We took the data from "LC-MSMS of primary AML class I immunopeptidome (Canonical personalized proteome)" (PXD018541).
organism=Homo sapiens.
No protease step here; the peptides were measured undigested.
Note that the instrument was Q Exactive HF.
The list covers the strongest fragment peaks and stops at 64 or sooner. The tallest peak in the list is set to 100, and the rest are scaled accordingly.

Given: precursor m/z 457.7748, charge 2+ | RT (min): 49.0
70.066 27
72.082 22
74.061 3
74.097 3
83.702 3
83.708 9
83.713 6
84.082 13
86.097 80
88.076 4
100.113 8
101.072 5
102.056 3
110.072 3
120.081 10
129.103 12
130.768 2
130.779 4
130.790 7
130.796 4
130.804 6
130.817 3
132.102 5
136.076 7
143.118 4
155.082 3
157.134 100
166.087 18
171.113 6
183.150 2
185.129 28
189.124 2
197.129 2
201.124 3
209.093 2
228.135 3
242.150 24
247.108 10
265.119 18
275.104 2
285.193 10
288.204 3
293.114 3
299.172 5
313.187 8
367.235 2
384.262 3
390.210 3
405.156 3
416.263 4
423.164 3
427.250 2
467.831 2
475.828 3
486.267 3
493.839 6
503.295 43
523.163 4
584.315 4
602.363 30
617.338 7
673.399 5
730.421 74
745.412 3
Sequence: ALGAVSQRI (secure)
PTMs: none
Theoretical neutral mass: 913.5345 Da
Error: +0.6 ppm
Intensity explained: 64%
Backbone bonds with an ion: 7 of 8
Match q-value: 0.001
Protein match: Protein PIMREG (PIMREG, Q9BSJ6)
Protein positions: 92-100
Observed mass: 913.535 Da
Explained peaks: 72.082 = Imm-V | 86.097 = Imm-L/I | 101.072 = Imm-Q | 132.102 = y1+ | 143.118 = LG-CO internal | 157.134 = a2+ | 171.113 = LG internal | 185.129 = b2+ | 228.135 = GAV internal | 242.150 = b3+ | 285.193 = a4+ | 288.204 = y2+ | 313.187 = b4+ | 416.263 = y3+ | 486.267 = y4-NH3+ | 503.295 = y4+ | 602.363 = y5+ | 673.399 = y6+ | 730.421 = y7+